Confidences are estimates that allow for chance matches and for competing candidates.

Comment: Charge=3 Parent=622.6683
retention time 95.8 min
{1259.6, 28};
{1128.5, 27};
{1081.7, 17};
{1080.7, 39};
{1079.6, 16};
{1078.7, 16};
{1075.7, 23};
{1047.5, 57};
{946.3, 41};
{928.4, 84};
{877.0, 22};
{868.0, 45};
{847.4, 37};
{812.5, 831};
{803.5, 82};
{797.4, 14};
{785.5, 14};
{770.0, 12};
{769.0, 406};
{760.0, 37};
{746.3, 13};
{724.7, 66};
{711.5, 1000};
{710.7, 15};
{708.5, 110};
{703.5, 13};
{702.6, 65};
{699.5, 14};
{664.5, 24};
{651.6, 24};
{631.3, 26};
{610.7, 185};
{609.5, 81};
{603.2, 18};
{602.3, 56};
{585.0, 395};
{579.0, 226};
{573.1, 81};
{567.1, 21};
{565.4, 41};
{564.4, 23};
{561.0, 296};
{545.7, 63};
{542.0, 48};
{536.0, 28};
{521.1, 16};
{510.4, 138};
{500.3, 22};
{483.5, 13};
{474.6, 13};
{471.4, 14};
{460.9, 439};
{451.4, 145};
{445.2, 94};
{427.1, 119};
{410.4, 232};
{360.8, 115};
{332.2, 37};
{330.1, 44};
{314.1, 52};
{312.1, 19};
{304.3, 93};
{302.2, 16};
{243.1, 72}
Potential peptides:
1. (+42.01)-AESDWDTVTVLRK(+304.21) (0.99)
PTMs: acetylation on the N-terminus and a TMTpro tag on K13
Formula: C76[13C]7H133N19[15N]2O27
Calculated monoisotopic mass: 1864.9855 Da
Bonds covered: 12 of 12
Protein: Endothelial differentiation-related factor 1 (EDF1, O60869)
Position in protein: 2-14
Taxon: Homo sapiens
Neutral mass: 1864.983 Da
Interpreted peaks: y9++ at 711.5 | y11++ at 812.5 | y5++ at 460.9 | y10++ at 769.0 | y12+++ at 585.0 | y7++ at 561.0 | y4++ at 410.4 | y1 at 451.4 | y6++ at 510.4 | b4-H2O at 427.1 | y3++ at 360.8 | b12++ at 708.5 | b4 at 445.2 | y2++ at 304.3 | b8-H2O at 928.4 | y11-H2O++ at 803.5 | y8-H2O++ at 609.5 | b2 at 243.1 | b9 at 1047.5 | y12-H2O++ at 868.0 | b3 at 330.1 | b8 at 946.3 | y10-H2O++ at 760.0 | b7 at 847.4 | b11 at 1259.6 | b10-H2O at 1128.5 | b5 at 631.3 | y12++ at 877.0 | b6 at 746.3

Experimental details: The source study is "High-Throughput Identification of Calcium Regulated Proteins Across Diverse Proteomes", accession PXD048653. Sample origin: Homo sapiens. Sample conditions: strain: HEK293T; material: cell lysate, soluble fraction after heating; treatment: thermal gradient 42-62 °C (PISA); fraction: 2. For digestion, trypsin was used. Instrument = Orbitrap Eclipse; fragmentation = CID. Low-resolution MS/MS; allow 0.5 m/z on fragment masses.